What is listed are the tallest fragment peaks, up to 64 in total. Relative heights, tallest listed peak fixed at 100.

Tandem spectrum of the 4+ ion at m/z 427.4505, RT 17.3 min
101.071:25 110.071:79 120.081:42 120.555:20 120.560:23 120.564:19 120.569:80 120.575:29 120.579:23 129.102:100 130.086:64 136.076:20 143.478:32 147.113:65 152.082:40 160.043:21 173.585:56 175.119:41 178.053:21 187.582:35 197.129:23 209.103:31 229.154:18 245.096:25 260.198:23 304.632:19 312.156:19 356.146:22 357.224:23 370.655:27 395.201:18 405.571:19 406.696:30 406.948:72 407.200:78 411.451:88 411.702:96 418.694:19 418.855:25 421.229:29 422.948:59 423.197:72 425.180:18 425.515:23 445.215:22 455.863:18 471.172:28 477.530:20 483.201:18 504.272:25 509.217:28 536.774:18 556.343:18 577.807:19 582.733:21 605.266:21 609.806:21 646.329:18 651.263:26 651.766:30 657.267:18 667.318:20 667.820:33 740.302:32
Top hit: [+42.0106]-HGHDFNREM[+15.9949]HQLK [25%]
Ion assignments: {"y1": 147.113, "y2": 260.198, "y9^2": 609.806, "y10^2": 667.318, "y10^3": 445.215, "b3^2": 187.582, "b4^2": 245.096, "b11^3": 483.201, "y1-H2O": 129.102, "y1-NH3": 130.086, "y9-CH4SO^2": 577.807, "b3-H2O": 356.146, "b4-H2O": 471.172, "b8-H2O^2": 509.217, "b9-H2O^2": 582.733, "b10-H2O^2": 651.263, "a1": 152.082, "a2": 209.103, "precursor-CH4SO^4": 411.451, "precursor-H2O^4": 422.948, "precursor-NH3^4": 423.197, "immonium Q": 101.071, "immonium H": 110.071, "immonium F": 120.081, "precursor-CH4SO^4 13C": 411.702, "b10-H2O^2 13C": 651.766}

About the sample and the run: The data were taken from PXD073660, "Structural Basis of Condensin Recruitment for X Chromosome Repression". Species of origin: Caenorhabditis elegans. Sample conditions: treatment: BS3 cross-linking; dose: 0.5 mM BS3; extract: in-gel trypsin digest of cross-linked bands. Digestion was done with trypsin. Spectrometer: Orbitrap Ascend.